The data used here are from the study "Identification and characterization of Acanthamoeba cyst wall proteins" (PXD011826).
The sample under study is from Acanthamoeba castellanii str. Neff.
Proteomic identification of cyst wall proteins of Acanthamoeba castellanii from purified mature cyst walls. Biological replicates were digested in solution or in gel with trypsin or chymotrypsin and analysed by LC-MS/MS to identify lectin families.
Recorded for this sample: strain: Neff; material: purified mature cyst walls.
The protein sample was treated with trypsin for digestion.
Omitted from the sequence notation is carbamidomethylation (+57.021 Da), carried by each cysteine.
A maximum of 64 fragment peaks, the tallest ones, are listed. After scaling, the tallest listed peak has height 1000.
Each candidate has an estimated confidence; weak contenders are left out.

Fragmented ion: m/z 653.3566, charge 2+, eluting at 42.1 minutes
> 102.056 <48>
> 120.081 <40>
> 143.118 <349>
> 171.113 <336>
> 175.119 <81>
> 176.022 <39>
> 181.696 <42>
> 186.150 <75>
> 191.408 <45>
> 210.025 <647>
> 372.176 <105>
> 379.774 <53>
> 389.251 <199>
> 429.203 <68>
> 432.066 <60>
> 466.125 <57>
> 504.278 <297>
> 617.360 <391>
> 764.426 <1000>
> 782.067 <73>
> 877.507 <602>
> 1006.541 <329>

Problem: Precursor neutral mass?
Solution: Neutral mass: 1304.699 Da; formula: (m/z − 1.00728) × 2.

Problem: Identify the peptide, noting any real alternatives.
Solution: GLEELFLDLTR
How sure: confident

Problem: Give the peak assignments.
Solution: imm. E = 102.056 | imm. F = 120.081 | a2 = 143.118 | b2 = 171.113 | y1 = 175.119 | int LEE = 372.176 | y3 = 389.251 | b4 = 429.203 | y4 = 504.278 | y5 = 617.360 | y6 = 764.426 | y7 = 877.507

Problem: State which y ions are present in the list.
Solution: y1, y3, y4, y5, y6 and y7.

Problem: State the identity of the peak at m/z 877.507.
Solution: Peak at m/z 877.507, assigned y7: the last 7 residues (LFLDLTR), charge 1+.

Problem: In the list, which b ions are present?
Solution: b2 and b4.